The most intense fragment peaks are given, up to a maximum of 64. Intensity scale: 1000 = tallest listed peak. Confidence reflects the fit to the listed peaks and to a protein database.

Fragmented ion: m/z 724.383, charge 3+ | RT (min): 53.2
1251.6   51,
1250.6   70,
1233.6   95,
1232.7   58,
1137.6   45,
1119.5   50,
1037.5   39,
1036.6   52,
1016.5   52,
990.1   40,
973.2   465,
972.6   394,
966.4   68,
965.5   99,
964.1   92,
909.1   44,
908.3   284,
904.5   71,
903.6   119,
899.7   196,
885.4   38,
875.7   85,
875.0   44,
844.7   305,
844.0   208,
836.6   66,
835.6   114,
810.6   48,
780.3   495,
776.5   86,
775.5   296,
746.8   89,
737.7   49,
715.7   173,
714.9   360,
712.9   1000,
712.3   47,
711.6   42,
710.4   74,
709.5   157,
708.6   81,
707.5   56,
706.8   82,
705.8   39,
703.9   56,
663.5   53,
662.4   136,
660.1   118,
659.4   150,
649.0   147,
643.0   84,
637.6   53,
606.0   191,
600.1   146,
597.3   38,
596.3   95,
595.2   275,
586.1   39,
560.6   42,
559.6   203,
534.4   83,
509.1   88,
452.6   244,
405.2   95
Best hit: QVEQQLQEATIKLQETER
Conf.: very high
Calculated mass: 2170.1230 Da
Share of listed intensity explained: 49%
Backbone bonds with an ion: 13 of 17
Source protein: Myosin heavy chain, non-muscle (CGI_10008717, K1QXX7)
Ion assignments: 405.2 y3, 452.6 y7^2+, 509.1 y8^2+, 534.4 y4, 559.6 y9^2+, 595.2 y10^2+, 606.0 y15^3+, 649.0 y16^3+, 659.4 y11^2+, 662.4 y5, 663.5 y5 isotope, 709.5 b6-NH3, 710.4 b6-NH3 isotope, 746.8 b13-H2O^2+, 775.5 y6, 776.5 y6 isotope, 780.3 y13^2+, 810.6 b14-H2O^2+, 844.0 y14^2+, 903.6 y7, 904.5 y7 isotope, 908.3 y15^2+, 965.5 b8-H2O, 972.6 y16^2+, 990.1 b17-H2O^2+, 1016.5 y8, 1036.6 b9-H2O, 1037.5 b9-H2O isotope, 1137.6 b10-H2O

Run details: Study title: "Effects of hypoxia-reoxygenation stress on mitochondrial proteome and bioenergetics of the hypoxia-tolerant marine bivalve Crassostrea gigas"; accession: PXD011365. Species sampled: Magallana gigas. The sample: material: gill mitochondria. For digestion, trypsin was used. These are CID spectra. The fragment scans are low resolution (about ±0.5 m/z).